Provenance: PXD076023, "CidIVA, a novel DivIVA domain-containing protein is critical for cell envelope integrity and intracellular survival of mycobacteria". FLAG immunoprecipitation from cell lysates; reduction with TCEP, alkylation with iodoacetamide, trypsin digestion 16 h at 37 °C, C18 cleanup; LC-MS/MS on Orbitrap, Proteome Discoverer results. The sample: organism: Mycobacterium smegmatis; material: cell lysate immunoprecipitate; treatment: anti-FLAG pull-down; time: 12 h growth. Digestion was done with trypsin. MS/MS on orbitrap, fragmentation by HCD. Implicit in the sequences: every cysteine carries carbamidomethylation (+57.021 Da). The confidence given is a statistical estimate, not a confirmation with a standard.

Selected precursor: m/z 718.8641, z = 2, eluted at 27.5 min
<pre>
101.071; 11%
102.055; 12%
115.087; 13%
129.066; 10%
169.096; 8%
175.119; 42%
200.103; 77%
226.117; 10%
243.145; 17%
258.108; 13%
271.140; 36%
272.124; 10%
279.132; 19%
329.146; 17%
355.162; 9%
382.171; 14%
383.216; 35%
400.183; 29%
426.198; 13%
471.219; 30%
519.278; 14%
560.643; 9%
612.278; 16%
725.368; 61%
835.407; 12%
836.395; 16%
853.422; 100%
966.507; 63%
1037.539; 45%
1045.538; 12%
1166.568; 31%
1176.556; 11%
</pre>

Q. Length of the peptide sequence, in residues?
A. It has 14 residues.

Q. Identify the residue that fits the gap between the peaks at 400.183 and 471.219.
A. The spacing of 71.036 matches alanine (A), whose residue mass is 71.037.

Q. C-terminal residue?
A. Arginine (R).

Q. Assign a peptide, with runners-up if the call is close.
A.
1) AAGAEAIQINDAHR, 99%

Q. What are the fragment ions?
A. 175.119 = y1; 383.216 = y3; 612.278 = y5; 725.368 = y6; 853.422 = y7; 966.507 = y8; 1037.539 = y9; 519.278 = y9++; 200.103 = b3; 271.140 = b4; 400.183 = b5; 471.219 = b6; 836.395 = y7-NH3; 382.171 = b5-H2O; 115.087 = a2; 243.145 = a4; 129.066 = AG internal; 258.108 = GAE internal; 272.124 = AEA internal; 329.146 = AGAE internal; 101.071 = Imm-Q; 102.055 = Imm-E